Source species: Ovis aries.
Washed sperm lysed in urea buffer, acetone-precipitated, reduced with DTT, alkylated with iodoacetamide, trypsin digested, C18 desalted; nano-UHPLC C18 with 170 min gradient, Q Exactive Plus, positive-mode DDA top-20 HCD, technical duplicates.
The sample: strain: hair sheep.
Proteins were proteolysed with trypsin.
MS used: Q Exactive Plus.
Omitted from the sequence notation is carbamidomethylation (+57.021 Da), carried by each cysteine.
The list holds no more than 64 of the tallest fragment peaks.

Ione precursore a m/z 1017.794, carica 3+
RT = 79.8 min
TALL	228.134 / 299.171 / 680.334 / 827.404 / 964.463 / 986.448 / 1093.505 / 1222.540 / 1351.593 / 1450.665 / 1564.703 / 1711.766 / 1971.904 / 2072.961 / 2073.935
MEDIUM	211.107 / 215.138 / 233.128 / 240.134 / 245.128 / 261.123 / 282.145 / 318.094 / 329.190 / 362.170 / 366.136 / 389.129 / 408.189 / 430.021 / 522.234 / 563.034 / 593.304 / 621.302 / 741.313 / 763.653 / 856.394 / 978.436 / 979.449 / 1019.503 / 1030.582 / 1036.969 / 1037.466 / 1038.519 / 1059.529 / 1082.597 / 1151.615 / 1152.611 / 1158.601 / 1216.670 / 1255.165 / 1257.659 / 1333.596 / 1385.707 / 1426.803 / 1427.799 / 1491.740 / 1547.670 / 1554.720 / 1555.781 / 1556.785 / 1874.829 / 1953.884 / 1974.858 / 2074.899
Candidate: NLASDDSYITPYFNVEEEHFSTYGPR
Est. probability: 99%
Modifications: none | Elemental formula: C137H191N33O47 | Calculated mass: 3050.3570 Da | Matched intensity: 71% | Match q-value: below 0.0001 | Precursor neutral mass: 3050.360 Da | Order not fixed by the main ion series: N1-L2, D5-I9, T22-Y23, G24-R26
Ions assigned:
  211.107 b(2)-NH3
  215.138 internal IT
  228.134 b(2)
  233.128 internal PY-CO
  261.123 internal PY
  282.145 b(3)-NH3
  299.171 b(3)
  318.094 internal SDD
  329.190 y(3)
  362.170 internal TPY
  389.129 internal ASDD
  408.189 internal PYF
  522.234 internal PYFN
  593.304 y(5)
  621.302 internal PYFNV
  680.334 y(6)
  827.404 y(7)
  856.394 y(14)++
  964.463 y(8)
  979.449 b(9)
  986.448 y(16)++
  1036.969 y(17)++
  1037.466 y(17)++ M+1
  1093.505 y(9)
  1222.540 y(10)
  1333.596 y(22)++
  1351.593 y(11)
  1450.665 y(12)
  1547.670 y(13)-NH3
  1564.703 y(13)
  1711.766 y(14)
  1874.829 y(15)
  1953.884 y(16)-H2O
  1971.904 y(16)
  2072.961 y(17)